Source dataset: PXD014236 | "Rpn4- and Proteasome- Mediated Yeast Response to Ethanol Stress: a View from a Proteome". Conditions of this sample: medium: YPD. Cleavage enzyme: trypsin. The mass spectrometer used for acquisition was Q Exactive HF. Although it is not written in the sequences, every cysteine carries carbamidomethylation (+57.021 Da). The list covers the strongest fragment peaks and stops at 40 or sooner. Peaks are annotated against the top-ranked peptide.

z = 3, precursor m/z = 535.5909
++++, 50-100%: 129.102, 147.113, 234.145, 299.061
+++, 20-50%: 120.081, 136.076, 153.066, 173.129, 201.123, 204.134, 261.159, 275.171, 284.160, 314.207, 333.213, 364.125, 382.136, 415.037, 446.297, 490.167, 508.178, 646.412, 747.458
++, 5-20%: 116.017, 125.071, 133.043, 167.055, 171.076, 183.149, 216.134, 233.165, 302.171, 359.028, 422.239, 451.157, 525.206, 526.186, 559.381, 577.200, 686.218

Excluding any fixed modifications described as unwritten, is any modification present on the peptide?
Nope.

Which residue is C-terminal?
K (lysine).

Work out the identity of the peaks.
129.102 y1-H2O | 133.043 Imm-C(cam) | 147.113 y1 | 216.134 y2-H2O | 234.145 y2 | 284.160 internal TSI-H2O | 302.171 internal TSI | 314.207 internal SIL | 333.213 y3 | 364.125 b3-H2O | 382.136 b3 | 446.297 y4 | 451.157 b4-H2O | 508.178 b5-H2O | 526.186 b5 | 559.381 y5 | 646.412 y6 | 686.218 b6 | 747.458 y7

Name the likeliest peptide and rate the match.
EDHSGCTATSILVSK
Reliability: confident
Next best: n/a

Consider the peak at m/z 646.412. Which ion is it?
The annotation at m/z 646.412 is y6, which stands for the last 6 residues (SILVSK), charge 1+.

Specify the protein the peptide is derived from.
Protein phosphatase 2C homolog 2 (PTC2, P39966), residues 115 to 129.

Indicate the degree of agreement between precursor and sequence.
The m/z calculates to 535.5910, so the error is -0.2 ppm.